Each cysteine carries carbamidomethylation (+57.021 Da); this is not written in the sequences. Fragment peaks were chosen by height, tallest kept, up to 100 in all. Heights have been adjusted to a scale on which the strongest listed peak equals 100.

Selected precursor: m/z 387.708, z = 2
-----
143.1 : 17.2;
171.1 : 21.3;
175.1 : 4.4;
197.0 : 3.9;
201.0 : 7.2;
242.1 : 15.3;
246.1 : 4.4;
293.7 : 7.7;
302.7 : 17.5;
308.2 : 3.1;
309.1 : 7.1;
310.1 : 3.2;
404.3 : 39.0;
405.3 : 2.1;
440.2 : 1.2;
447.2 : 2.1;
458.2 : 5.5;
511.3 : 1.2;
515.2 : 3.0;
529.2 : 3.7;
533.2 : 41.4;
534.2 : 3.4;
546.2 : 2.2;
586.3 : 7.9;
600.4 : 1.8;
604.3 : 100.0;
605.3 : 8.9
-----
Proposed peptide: GLAESAAR (secure)
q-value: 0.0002
From protein: Small ribosomal subunit protein bS6 (rpsF, Q6MRP3)
Position in protein: 115-122
Measured neutral mass: 773.401 Da
Stretches of unproven order: G1-L2
Peak identities: 143.1 = a2, 171.1 = b2, 175.1 = y1, 242.1 = b3, 246.1 = y2, 302.7 = y6^2, 404.3 = y4, 405.3 = y4 13C, 440.2 = b5-18, 458.2 = b5, 511.3 = b6-18, 515.2 = y5-18, 529.2 = b6, 533.2 = y5, 534.2 = y5 13C, 586.3 = y6-18, 600.4 = b7, 604.3 = y6, 605.3 = y6 13C

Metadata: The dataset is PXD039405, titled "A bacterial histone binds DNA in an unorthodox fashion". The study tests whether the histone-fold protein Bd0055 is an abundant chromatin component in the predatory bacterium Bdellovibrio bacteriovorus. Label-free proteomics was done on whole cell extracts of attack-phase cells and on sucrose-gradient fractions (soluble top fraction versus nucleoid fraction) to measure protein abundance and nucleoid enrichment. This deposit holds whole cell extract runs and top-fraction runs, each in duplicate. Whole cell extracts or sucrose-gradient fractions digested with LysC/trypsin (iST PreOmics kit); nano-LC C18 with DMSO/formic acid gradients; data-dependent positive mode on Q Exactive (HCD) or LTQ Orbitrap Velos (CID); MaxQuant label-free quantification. Sample details: organism: Bdellovibrio bacteriovorus; material: cells; extract: sucrose gradient top fraction (soluble cytosolic proteins); method: LTQ Orbitrap Velos, CID, 120 min stepped gradient. enzyme=trypsin. Fragmentation was done with CID. Fragment masses are of low resolution, good to about 0.5 m/z.